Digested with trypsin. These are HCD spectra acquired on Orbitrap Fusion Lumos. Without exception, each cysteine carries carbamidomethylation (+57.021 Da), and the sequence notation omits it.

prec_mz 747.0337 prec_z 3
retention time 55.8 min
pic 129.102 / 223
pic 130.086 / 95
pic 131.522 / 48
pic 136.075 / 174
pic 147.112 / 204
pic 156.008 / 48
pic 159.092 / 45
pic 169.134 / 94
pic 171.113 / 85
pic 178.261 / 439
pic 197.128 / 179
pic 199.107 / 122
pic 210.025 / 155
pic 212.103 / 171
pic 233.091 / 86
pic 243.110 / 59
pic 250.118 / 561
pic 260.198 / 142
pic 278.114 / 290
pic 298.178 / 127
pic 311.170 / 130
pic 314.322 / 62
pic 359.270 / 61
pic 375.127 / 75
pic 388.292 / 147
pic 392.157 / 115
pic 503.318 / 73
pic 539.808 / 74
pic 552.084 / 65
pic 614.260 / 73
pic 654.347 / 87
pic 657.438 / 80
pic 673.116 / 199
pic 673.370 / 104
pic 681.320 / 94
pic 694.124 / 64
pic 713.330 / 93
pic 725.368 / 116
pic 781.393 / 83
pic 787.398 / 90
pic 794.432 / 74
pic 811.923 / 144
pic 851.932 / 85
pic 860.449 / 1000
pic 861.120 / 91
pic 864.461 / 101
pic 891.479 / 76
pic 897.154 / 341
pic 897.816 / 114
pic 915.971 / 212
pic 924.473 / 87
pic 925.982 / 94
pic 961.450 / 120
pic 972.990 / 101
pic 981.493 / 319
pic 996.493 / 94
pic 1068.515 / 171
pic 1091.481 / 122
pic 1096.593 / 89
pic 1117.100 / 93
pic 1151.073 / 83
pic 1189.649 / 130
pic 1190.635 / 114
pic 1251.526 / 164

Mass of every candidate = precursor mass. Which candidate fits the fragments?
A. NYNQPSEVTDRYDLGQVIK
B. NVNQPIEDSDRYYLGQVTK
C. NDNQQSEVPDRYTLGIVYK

Result: A, NYNQPSEVTDRYDLGQVIK.

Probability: 99%
Fragment ions:
129.102: y1-H2O
130.086: y1-NH3
136.075: imm(Y)
147.112: y1
171.113: internal-LG
243.110: internal-NQ
250.118: a2
260.198: y2
278.114: b2
359.270: y3
375.127: b3-NH3
392.157: b3
654.347: y11++
657.438: y6
811.923: y14++
851.932: y15-NH3++
860.449: y15++
915.971: y16-NH3++
924.473: y16++
972.990: y17-NH3++
981.493: y17++